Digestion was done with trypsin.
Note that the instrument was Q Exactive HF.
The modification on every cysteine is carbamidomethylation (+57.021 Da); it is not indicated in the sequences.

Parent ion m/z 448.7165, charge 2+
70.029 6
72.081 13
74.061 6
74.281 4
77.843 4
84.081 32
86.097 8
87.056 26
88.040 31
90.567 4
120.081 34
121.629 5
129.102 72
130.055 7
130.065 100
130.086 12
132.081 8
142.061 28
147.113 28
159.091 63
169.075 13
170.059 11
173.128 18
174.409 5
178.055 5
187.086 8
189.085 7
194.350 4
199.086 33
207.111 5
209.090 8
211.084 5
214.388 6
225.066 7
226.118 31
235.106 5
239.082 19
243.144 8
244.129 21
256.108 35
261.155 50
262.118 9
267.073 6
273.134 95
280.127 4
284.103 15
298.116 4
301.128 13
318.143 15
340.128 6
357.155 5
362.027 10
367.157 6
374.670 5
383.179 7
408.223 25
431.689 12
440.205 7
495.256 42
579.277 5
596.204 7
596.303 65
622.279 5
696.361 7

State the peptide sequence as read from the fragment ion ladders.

The precursor is at m/z 448.7165, its charge is 2+, and its neutral mass is 895.418 Da.

We read the y series from the C-terminus, starting from water plus a proton (19.018):
y1 147.113: +128.095 = K
y2 261.155: +114.042 = N
y3 408.223: +147.068 = F
y4 495.256: +87.033 = S
y5 596.303: +101.047 = T
Spacing between the final y ion and MH+: 300.12 = a gap that fits H + Y, or N + W (order open)

Putting the steps together: [300.12]TSFNK. This is not a full sequence.

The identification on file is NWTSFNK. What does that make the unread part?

- NW: calculated 300.122, observed 300.12
Its calculated mass is 895.419 Da, and the precursor gives 895.418.

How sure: secure
Peak assignments: 147.11 y1, 261.16 y2, 408.22 y3, 495.26 y4, 596.30 y5, 301.13 b2, 129.10 y1-18, 130.09 y1-17, 243.14 y2-18, 244.13 y2-17, 579.28 y5-17, 383.18 y6-17^2, 284.10 b2-17, 87.06 a1, 273.13 a2, 440.21 prec-17^2, 189.09 int(TS), 207.11 int(SF-28), 235.11 int(SF), 262.12 int(FN), 74.06 immonium T, 84.08 immonium K-17, 120.08 immonium F, 159.09 immonium W